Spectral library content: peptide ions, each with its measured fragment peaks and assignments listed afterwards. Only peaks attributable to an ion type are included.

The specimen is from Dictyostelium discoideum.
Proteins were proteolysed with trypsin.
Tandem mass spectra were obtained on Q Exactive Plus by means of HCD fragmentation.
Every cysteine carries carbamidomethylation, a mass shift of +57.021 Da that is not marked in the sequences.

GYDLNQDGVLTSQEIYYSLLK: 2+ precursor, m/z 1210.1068
130.086   14 <y1-NH3+>
136.075   51 <Imm-Y>
147.113   20 <y1+>
193.097   59 <a2+>
201.123   33 <int. SL>
221.092   58 <b2+>
228.133   11 <int. LN>
243.110   13 <int. NQ>
258.109   10 <int. QE>
260.197   34 <y2+>
336.120   100 <b3+>
345.142   10 <int. SQE>
458.226   13 <int. SQEI>
460.313   63 <y4+>
546.220   16 <b5-NH3+>
623.385   32 <y5+>
786.439   51 <y6+>
789.318   16 <b7-NH3+>
899.529   10 <y7+>
962.416   18 <b9+>
1075.515   19 <b10+>
1201.605   13 <p-NH3++>
1243.653   47 <y10+>
1344.717   67 <y11+>
1457.789   100 <y12+>
1556.844   16 <y13+>
1613.862   45 <y14+>
1728.905   22 <y15+>
Certainty: secure

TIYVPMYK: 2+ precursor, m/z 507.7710
129.103   8 <y1-H2O+>
130.087   4 <y1-NH3+>
136.076   13 <Imm-Y>
147.113   7 <y1+>
187.144   100 <a2+>
197.129   2 <b2-H2O+>
201.106   8 <int. PM-CO>
215.139   25 <b2+>
229.101   13 <int. PM>
235.145   5 <int. YV-CO>
263.139   3 <int. YV>
292.166   3 <y2-H2O+>
310.177   16 <y2+>
360.193   1 <b3-H2O+>
378.204   3 <b3+>
392.164   6 <int. PMY>
441.218   4 <y3+>
538.270   37 <y4+>
637.341   6 <y5+>
800.402   53 <y6+>
Certainty: secure

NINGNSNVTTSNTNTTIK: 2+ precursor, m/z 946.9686
129.102   5 <y1-H2O+>
130.086   5 <y1-NH3+>
147.113   19 <y1+>
172.071   10 <int. NG>
200.139   84 <a2+>
202.081   11 <int. NS>
211.107   10 <b2-NH3+>
216.097   11 <int. NT>
228.134   47 <b2+>
260.197   11 <y2+>
286.113   11 <int. NGN>
303.130   4 <int. TSN>
325.150   4 <b3-NH3+>
342.178   9 <b3+>
361.244   21 <y3+>
373.145   5 <int. NGNS>
399.199   6 <b4+>
462.293   17 <y4+>
496.216   5 <b5-NH3+>
513.242   9 <b5+>
576.333   14 <y5+>
583.249   10 <b6-NH3+>
600.279   4 <b6+>
677.385   14 <y6+>
791.430   15 <y7+>
796.354   12 <b8-NH3+>
813.384   23 <b8+>
833.408   18 <y16++>
878.460   37 <y8+>
937.959   17 <p-H2O++>
938.457   48 <p-NH3++>
979.507   50 <y9+>
1015.484   4 <b10+>
1062.534   4 <y10-H2O+>
1063.536   4 <y10-NH3+>
1080.553   100 <y10+>
1179.615   24 <y11+>
1293.664   17 <y12+>
1380.696   23 <y13+>
1494.750   4 <y14+>
1534.727   4 <y15-NH3+>
1551.775   26 <y15+>
1665.800   10 <y16+>
Certainty: secure